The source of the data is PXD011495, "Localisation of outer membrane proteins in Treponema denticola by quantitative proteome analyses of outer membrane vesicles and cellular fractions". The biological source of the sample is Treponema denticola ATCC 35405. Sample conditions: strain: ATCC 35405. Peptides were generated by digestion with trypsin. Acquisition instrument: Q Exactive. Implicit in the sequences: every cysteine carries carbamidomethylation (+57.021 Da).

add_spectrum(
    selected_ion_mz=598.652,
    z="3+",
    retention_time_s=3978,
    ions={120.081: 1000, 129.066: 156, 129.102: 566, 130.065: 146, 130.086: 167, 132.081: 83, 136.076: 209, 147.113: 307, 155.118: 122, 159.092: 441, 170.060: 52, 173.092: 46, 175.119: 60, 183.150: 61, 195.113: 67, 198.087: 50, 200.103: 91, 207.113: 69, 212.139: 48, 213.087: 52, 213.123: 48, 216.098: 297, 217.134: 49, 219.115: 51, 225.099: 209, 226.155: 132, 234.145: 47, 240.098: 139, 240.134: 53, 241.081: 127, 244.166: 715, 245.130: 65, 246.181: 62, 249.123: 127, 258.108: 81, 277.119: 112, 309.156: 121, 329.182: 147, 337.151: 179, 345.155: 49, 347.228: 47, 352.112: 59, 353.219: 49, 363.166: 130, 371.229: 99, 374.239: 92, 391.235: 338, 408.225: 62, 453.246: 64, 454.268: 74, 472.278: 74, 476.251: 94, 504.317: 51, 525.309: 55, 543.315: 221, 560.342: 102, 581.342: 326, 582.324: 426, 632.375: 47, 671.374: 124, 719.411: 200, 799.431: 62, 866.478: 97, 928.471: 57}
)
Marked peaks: y1 +K 147.113; y2 +P 244.166; y3 +F 391.235; y4 +I 504.317; y5 +Q 632.375; y6 +S 719.411; y7 +F 866.478; b3 +KIE 371.229; b4 +T 472.278; b5 +A 543.315; b6 +Q 671.374; b7 +Q 799.431; b8 +E 928.471; y1-H2O 129.102; y1-NH3 130.086; y2-H2O 226.155; b3-H2O 353.219; b4-H2O 454.268; b5-H2O 525.309; internal SQI 329.182; internal FSQ-H2O 345.155; internal FSQ 363.166; internal FSQI 476.251; imm. F 120.081
ID: KIETAQQEFSQIFPK (prob. 99%)
PTMs: none | Monoisotopic mass: 1792.9359 Da | Species: Treponema denticola | Precursor neutral mass: 1792.934 Da | Order taken from the database: K1-E3